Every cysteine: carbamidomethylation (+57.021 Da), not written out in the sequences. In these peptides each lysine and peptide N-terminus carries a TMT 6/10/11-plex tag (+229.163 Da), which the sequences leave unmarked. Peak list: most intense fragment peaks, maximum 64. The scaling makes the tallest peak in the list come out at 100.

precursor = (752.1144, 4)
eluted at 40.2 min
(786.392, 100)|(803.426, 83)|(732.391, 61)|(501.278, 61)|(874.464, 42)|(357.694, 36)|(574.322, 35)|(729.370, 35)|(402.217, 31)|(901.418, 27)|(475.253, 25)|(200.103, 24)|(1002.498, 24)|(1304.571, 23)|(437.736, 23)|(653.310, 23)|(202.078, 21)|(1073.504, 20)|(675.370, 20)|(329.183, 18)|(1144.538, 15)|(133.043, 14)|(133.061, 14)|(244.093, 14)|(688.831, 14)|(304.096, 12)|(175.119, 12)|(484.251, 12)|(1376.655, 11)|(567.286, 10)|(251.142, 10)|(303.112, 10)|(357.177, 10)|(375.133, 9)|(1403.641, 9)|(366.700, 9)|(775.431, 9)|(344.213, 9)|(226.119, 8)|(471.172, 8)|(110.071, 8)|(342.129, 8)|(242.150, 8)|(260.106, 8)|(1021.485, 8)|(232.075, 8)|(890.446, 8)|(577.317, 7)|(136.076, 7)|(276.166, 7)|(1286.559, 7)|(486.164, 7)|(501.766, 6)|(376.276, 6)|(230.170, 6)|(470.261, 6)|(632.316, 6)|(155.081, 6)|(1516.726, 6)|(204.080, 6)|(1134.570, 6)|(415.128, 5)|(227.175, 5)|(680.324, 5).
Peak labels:
133.043,imm. C(cam)
155.081,internal GP
175.119,y1+
200.103,internal AQ
204.080,internal CA-CO
226.119,internal PQ
227.175,internal IL
230.170,tag ion
232.075,internal CA
242.150,internal GAI
244.093,internal DGA
251.142,y4++
260.106,internal QM
276.166,y2+
303.112,internal CAA
304.096,internal MDG
329.183,internal VTGA
344.213,b1+
357.177,internal DGAI
375.133,internal QMD
475.253,b2+
484.251,y4-NH3+
501.278,y4+
574.322,b3+
632.316,y5+
675.370,b4+
729.370,y6+
732.391,b5+
775.431,a6+
786.392,y7+
803.426,b6+
874.464,b7+
901.418,y8+
1073.504,y10+
1144.538,y11+
1286.559,y12-H2O+
1304.571,y12+
1376.655,b12+
1403.641,y13+
1516.726,y14+
Putative IDs:
1) NMVTGAAQMDGAILVCAATDGPMPQTR [0.99]
Chemical formula: C121[13C]4H210N35[15N]O41S4
Matched intensity: 73%
Bonds covered: 20 of 26
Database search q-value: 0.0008
Source protein: Elongation factor Tu (tuf, A0A0N0ZV85)
Residues: 91-117
Precursor neutral mass: 3004.428 Da
Stretches of unproven order: Q8-A12, A18-T19, P24-Q25

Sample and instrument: Sample organism: Chryseobacterium sp. P567. Recorded for this sample: strain: WX1; material: cells; time: 24 h; medium: doxycycline degradation medium. Peptides were generated by digestion with trypsin. Fragmentation: HCD; instrument: Orbitrap Exploris 480.